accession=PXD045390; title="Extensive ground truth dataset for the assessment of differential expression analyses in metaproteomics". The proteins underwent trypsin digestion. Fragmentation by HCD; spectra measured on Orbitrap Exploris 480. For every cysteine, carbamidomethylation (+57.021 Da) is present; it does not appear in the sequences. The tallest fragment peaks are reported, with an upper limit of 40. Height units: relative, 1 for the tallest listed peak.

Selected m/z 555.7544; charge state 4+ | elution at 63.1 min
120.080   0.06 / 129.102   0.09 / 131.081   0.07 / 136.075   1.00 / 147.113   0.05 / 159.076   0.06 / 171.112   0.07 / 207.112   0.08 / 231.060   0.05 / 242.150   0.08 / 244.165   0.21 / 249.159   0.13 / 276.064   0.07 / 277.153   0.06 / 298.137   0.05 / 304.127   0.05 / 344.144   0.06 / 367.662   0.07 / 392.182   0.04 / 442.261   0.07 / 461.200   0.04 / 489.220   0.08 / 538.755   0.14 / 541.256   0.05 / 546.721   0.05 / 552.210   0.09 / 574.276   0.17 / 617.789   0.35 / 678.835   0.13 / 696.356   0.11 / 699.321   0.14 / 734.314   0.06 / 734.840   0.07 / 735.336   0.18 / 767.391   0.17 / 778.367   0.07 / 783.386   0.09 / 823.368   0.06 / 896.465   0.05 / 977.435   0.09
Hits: {"YLDCLSAYSAVNQGHCHPK": "99%"}
Modified residues: only the fixed ones; Molecular formula: C95H142N28O30S2; Backbone bonds with an ion: 13 of 18; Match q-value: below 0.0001; Precursor neutral mass: 2218.988 Da
Fragment matches:
129.10: y_1-H2O
131.08: int SA-CO
136.08: Y immonium
147.11: y_1
159.08: int SA
171.11: int AV
244.17: y_2
249.16: a_2
276.06: int DC
277.15: b_2
392.18: b_3
489.22: y_8 2+
538.76: y_9 2+
541.26: y_4
552.21: b_4
574.28: y_10 2+
617.79: y_11 2+
699.32: y_12 2+
734.31: b_6-H2O
734.84: y_13 2+
735.34: y_6
823.37: b_7
977.44: y_8